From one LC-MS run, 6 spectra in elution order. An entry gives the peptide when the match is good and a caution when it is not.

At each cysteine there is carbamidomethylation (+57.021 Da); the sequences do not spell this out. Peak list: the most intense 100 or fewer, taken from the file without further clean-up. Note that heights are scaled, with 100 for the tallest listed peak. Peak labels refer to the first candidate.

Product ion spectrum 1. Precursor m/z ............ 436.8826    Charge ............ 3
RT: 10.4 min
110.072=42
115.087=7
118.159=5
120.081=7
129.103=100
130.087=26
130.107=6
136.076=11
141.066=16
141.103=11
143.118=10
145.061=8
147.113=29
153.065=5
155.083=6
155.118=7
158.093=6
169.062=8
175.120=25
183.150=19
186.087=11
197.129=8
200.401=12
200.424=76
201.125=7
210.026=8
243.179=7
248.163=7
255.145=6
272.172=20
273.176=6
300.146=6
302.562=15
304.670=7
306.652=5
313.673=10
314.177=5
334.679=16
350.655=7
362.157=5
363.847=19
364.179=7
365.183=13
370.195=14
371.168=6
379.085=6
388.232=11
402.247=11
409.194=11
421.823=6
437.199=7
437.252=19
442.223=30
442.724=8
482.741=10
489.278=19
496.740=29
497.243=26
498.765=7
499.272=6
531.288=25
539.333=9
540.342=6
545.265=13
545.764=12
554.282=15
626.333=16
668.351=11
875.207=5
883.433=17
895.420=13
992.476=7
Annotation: none
Candidate: not identified
Observed mass: 1307.626 Da

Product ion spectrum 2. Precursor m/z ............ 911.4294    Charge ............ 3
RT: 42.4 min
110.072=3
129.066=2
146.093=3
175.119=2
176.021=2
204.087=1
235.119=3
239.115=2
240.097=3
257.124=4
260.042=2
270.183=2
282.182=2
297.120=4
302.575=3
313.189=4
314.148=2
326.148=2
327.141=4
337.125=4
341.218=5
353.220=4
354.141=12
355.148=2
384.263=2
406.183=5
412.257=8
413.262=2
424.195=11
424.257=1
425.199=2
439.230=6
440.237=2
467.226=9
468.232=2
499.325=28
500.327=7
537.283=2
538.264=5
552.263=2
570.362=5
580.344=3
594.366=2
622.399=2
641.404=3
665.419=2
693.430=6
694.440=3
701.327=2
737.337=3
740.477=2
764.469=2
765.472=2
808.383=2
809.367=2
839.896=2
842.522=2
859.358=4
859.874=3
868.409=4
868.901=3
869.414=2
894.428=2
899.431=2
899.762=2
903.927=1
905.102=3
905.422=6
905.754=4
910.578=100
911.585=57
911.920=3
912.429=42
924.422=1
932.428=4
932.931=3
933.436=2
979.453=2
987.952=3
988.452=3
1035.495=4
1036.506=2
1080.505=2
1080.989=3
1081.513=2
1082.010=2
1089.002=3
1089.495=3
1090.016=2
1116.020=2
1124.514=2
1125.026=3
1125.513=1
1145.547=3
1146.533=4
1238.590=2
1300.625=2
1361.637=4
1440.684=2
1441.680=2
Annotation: none
Candidate: no peptide assigned
Observed mass: 2731.266 Da

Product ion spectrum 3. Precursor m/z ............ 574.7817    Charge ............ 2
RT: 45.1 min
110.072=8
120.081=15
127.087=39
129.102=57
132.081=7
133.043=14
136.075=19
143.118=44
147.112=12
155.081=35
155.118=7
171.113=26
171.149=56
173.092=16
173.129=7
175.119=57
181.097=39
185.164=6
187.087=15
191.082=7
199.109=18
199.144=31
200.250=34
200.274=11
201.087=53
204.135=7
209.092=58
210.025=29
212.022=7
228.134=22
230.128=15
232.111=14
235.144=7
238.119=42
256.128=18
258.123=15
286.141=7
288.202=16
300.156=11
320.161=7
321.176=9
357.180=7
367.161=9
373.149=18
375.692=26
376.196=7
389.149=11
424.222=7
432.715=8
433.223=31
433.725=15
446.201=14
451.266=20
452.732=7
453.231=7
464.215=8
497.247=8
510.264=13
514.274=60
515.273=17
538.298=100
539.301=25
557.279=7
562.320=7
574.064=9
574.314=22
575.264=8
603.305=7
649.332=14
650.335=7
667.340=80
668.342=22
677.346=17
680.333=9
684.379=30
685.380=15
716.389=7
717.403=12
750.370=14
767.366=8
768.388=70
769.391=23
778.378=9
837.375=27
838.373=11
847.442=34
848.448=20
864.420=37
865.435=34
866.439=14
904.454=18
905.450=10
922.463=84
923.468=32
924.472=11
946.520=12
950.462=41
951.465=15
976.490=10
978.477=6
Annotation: 175.119: y1; 288.202: y2; 451.266: y3; 538.298: y4; 667.340: y5; 768.388: y6; 865.435: y7; 433.223: y7^2; 922.463: y8; 510.264: y9^2; 649.332: y5-H2O; 375.692: y6-H2O^2; 424.222: y7-H2O^2; 904.454: y8-H2O; 452.732: y8-H2O^2; 209.092: b2-H2O; 464.215: b5-H2O; 199.109: a2; 256.128: a3; 136.075: immonium Y; 376.196: y6-H2O^2 13C; 433.725: y7^2 13C; 453.231: y8-H2O^2 13C; 539.301: y4 13C; 650.335: y5-H2O 13C; 668.342: y5 13C; 769.391: y6 13C; 866.439: y7 13C; 905.450: y8-H2O 13C; 923.468: y8 13C; 924.472: y8 13C2
Candidate: EPGPTESYLR
Probability correct: 0.99
Observed mass: 1147.549 Da | Order not shown by the fragments: none
Looks chimeric with: VVLCDLQSSK (2+, m/z 574.80): 147.112: y1; 199.144: b2; 321.176: y3; 562.320: y5; 677.346: y6; 837.375: y7; 950.462: y8

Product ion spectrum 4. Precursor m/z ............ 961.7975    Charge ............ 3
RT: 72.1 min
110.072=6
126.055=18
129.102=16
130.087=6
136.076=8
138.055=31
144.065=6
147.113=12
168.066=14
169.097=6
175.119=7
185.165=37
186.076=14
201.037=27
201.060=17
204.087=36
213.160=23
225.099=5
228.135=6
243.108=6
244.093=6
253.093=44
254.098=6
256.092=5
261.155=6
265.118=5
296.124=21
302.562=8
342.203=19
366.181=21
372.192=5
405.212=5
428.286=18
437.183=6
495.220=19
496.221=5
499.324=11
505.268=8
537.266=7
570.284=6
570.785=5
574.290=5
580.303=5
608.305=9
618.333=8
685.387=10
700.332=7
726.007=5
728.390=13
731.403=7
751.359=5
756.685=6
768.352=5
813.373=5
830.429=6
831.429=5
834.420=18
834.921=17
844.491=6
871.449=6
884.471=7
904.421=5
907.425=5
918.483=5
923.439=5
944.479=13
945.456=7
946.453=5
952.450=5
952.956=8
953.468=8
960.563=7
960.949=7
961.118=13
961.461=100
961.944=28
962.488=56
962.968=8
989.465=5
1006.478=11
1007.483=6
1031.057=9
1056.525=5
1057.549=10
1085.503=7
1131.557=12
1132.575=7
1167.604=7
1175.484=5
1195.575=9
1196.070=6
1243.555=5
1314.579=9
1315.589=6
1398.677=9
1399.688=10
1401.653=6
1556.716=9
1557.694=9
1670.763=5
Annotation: none
Candidate: none found
Observed mass: 2882.371 Da

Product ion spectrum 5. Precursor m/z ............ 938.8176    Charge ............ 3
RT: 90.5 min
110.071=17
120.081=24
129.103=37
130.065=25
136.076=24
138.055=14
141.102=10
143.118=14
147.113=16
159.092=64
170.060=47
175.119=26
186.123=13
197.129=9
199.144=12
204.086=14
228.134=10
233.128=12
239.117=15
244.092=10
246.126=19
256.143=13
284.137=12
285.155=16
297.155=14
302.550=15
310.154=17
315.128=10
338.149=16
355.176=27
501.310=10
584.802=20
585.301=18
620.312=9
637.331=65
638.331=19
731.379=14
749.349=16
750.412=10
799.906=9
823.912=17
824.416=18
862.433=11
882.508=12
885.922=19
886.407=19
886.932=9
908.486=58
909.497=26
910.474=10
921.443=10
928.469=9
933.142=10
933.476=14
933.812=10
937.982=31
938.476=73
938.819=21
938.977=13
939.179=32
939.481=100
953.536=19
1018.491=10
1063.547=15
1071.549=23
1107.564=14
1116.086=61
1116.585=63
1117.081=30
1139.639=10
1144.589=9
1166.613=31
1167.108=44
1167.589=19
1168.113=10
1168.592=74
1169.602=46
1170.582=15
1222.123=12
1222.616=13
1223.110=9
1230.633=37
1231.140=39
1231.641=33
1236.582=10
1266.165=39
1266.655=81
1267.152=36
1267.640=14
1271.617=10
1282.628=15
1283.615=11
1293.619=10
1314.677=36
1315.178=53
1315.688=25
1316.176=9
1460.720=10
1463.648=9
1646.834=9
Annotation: none
Candidate: unidentified
Observed mass: 2813.431 Da

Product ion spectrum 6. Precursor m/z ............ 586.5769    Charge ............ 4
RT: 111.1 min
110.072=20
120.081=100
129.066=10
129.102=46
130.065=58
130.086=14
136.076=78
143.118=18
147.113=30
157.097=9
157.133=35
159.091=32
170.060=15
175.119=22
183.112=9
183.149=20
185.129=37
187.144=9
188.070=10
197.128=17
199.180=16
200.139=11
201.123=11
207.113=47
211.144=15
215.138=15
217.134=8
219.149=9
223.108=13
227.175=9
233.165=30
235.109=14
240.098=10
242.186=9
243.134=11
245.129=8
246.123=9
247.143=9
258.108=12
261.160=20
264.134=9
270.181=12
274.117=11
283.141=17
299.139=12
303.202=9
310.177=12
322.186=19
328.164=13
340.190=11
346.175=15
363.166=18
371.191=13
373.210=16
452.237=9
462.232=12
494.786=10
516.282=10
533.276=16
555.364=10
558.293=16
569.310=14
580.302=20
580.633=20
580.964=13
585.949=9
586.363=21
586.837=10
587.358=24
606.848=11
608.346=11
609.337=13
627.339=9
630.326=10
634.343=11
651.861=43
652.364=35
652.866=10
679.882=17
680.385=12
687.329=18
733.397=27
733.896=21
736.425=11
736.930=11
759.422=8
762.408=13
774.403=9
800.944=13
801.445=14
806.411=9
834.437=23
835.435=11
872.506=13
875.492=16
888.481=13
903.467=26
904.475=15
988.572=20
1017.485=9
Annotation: none
Candidate: not identified
Observed mass: 2342.278 Da

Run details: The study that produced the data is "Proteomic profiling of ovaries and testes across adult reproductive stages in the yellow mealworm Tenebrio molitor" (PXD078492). This one is from Tenebrio molitor. Gonad proteins digested to peptides; EASY-nLC 1200 with C18 trap and 15 cm analytical column, 120-min gradient, Q Exactive HF, data-dependent acquisition. Experimental condition: material: ovary; time: 1 days post-eclosion. Protein cleavage by trypsin. Data were collected with HCD fragmentation on Q Exactive HF.